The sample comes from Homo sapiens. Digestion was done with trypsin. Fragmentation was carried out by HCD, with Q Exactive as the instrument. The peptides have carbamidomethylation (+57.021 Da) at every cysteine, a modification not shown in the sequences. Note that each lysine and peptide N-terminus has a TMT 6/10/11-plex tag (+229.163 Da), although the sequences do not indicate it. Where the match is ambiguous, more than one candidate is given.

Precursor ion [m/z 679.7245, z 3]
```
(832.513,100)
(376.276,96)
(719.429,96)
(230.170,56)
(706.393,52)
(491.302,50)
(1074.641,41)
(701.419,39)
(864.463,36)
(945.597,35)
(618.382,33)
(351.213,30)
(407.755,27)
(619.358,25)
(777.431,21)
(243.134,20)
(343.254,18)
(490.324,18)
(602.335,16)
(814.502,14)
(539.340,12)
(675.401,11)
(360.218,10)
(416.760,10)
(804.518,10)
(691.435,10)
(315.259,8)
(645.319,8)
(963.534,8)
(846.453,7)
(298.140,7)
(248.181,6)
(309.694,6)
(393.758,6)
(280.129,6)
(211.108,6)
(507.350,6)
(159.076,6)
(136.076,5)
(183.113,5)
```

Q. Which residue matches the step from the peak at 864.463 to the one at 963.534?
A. The peaks are 99.071 apart, matching valine (V) with residue mass 99.068.

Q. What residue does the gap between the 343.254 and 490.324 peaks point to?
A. Difference 147.070, in line with phenylalanine (F) (residue mass 147.068).

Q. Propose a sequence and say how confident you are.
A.
  IFQTLLEVSASQDK	very high

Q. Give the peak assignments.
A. 159.076: int. SA, 230.170: intact tag, 243.134: int. LE, 315.259: a1, 343.254: b1, 376.276: y1, 490.324: b2, 491.302: y2, 602.335: y3-NH3, 618.382: b3, 619.358: y3, 691.435: a4, 701.419: b4-H2O, 706.393: y4, 719.429: b4, 777.431: y5, 804.518: a5, 814.502: b5-H2O, 832.513: b5, 846.453: y6-H2O, 864.463: y6, 945.597: b6, 963.534: y7, 1074.641: b7